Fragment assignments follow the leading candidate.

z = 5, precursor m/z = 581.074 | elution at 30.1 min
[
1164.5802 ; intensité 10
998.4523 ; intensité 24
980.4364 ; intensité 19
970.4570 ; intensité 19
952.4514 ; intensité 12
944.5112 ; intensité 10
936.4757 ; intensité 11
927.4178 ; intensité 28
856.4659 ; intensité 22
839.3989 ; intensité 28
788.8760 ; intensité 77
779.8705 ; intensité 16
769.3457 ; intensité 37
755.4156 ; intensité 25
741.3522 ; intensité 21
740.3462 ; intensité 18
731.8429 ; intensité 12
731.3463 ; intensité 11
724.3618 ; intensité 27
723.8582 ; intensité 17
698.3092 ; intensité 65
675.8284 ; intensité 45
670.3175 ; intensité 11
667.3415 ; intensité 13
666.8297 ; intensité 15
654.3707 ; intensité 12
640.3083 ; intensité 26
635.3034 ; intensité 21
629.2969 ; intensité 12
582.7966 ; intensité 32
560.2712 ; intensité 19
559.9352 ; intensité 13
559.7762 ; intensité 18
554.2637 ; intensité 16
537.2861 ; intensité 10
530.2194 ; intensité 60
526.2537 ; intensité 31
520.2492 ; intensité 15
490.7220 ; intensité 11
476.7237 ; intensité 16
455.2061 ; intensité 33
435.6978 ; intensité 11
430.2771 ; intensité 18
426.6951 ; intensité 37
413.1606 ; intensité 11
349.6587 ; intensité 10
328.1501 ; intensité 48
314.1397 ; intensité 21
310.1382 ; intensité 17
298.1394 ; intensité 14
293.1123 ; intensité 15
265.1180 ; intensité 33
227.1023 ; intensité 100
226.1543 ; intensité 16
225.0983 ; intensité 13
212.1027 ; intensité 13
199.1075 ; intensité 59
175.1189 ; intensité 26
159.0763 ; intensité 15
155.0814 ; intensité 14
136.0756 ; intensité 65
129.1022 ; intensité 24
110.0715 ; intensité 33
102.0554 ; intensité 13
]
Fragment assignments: 175.1189 is y1, 430.2771 is y4, 654.3707 is y6, 755.4156 is y7, 856.4659 is y8, 1164.5802 is y12, 582.7966 is y12++, 640.3083 is y13++, 675.8284 is y14++, 740.3462 is y15++, 788.8760 is y16++, 526.2537 is y16+++, 839.3989 is y17++, 559.9352 is y17+++, 952.4514 is y19++, 635.3034 is y19+++, 530.2194 is b4, 314.1397 is b5++, 698.3092 is b6, 349.6587 is b6++, 769.3457 is b7, 435.6978 is b8++, 927.4178 is b9, 998.4523 is b10, 666.8297 is y14-H2O++, 731.3463 is y15-H2O++, 731.8429 is y15-NH3++, 779.8705 is y16-H2O++, 426.6951 is b8-H2O++, 455.2061 is b9-H2O++, 980.4364 is b10-H2O, 490.7220 is b10-H2O++, 670.3175 is a6, 741.3522 is a7, 970.4570 is a10, 159.0763 is int TG, 199.1075 is int TP, 225.0983 is int SH, 227.1023 is int EP, 298.1394 is int EPA, 310.1382 is int PET-H2O, 328.1501 is int PET, 102.0554 is imm(E), 110.0715 is imm(H), 560.2712 is y17+++ isotope
Peptide call: RDEEPAATGAPETPEADGGGHTTSHAALR [99%]
Formula: C118H185N39O47
Monoisotopic mass: 2900.3285 Da
Bond coverage: 18 of 28
Source protein: QKR58E-1 (qkr58E-1, O44435)
Position in protein: 21-49
Precursor neutral mass: 2900.334 Da

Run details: Sample origin: Drosophila melanogaster. The protease here was trypsin. Setup: Q Exactive, HCD.